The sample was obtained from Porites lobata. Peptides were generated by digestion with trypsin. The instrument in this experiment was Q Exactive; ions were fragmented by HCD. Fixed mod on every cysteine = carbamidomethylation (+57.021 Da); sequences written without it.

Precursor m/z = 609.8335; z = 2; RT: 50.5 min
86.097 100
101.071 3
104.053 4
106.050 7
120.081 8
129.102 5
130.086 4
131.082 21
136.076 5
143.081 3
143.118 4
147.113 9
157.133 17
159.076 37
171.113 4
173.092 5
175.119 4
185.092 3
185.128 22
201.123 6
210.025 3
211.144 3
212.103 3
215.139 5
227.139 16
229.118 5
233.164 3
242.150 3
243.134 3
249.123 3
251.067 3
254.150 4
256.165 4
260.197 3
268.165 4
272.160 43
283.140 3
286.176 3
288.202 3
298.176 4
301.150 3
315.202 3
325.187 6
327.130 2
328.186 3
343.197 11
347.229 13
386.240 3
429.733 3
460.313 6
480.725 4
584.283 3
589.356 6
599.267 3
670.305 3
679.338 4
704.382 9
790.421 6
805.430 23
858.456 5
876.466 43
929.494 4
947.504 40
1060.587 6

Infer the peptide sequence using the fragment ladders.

The precursor sits at m/z 609.8335 with charge 2+, so the neutral mass is 1217.652 Da.

Starting from water plus a proton (19.018), the y series reads from the C-terminus:
y1 147.113: +128.095 = K
y2 260.197: +113.084 = L/I
y3 347.229: +87.032 = S
y4 460.313: +113.084 = L/I
y5 589.356: +129.043 = E
y6 704.382: +115.026 = D
y7 805.430: +101.048 = T
y8 876.466: +71.036 = A
y9 947.504: +71.038 = A
y10 1060.587: +113.083 = L/I
Remaining mass between the last y ion and MH+: 158.07 = tentatively A + S, or G + T, order unknown

Take a proton (1.007) as the start and read the b series from the N-terminus:
b2 159.076: +158.069 = tentatively A + S, or G + T, order unknown
b3 272.160: +113.084 = L/I
b4 343.197: +71.037 = A

Together the steps give [158.069]LAATDELSLK, with each open stretch written as its mass. Mass does not tell L from I, so L stands for either.

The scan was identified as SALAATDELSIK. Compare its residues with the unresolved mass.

SA weighs 158.069, for the gap of 158.069.
Its calculated mass is 1217.650 Da, and the precursor gives 1217.652.

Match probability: 99%
Matched peaks: {"86.097": "Imm-L/I", "129.102": "y1-H2O", "130.086": "y1-NH3", "131.082": "a2", "143.081": "internal AA", "147.113": "y1", "157.133": "internal AL-CO", "159.076": "b2", "173.092": "internal AT", "185.128": "internal AL", "201.123": "internal LS", "215.139": "internal EL-CO", "243.134": "internal EL", "254.150": "b3-H2O", "256.165": "internal ALA", "260.197": "y2", "272.160": "b3", "315.202": "a4", "325.187": "b4-H2O", "343.197": "b4", "347.229": "y3", "429.733": "y8-H2O++", "460.313": "y4", "589.356": "y5", "704.382": "y6", "805.430": "y7", "858.456": "y8-H2O", "876.466": "y8", "929.494": "y9-H2O", "947.504": "y9", "1060.587": "y10"}